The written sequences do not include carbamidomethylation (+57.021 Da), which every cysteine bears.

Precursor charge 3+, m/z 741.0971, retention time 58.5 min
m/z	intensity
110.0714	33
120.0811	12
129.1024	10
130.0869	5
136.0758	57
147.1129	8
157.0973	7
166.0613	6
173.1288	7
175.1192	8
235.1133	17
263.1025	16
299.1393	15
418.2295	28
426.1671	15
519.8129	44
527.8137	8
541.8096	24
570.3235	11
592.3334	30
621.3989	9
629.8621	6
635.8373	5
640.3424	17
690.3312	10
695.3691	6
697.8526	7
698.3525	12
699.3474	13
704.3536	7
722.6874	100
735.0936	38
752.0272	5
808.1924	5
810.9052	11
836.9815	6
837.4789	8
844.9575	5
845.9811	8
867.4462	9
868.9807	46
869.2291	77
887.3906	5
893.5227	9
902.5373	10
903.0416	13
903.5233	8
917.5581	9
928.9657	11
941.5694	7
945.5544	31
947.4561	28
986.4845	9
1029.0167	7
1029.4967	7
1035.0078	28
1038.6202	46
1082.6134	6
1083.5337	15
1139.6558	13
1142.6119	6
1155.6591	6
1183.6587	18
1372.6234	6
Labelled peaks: 147.1129 (y1) | 418.2295 (y4) | 941.5694 (y9) | 1038.6202 (y10) | 519.8129 (y10++) | 1139.6558 (y11) | 945.5544 (b9) | 1082.6134 (b10) | 541.8096 (b10++) | 1183.6587 (b11) | 592.3334 (b11++) | 845.9811 (b16++) | 902.5373 (b17++) | 129.1024 (y1-H2O) | 130.0869 (y1-NH3) | 629.8621 (y12-H2O++) | 836.9815 (b16-H2O++) | 837.4789 (b16-NH3++) | 893.5227 (b17-H2O++) | 173.1288 (a2) | 917.5581 (a9) | 1155.6591 (a11) | 735.0936 (prec-H2O+++) | 621.3989 (int(PPLSLI)) | 110.0714 (imm(H)) | 903.0416 (b17++ iso1)
Putative IDs:
1. TVPRPTPPVHTPPLSLIPSSK - probable, 90%
Formula: C102H169N27O28
Bond coverage: 7 of 20
Protein's organism: Mus musculus
Precursor neutral mass: 2220.269 Da
Residues whose order the peaks leave open: T1-V9, P13-L16, P18-S20

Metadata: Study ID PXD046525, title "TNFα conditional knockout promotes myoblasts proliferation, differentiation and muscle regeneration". Sampled organism(s): Mus musculus. Peptides were generated by digestion with trypsin. Fragmentation by HCD; spectra measured on Orbitrap Exploris 480.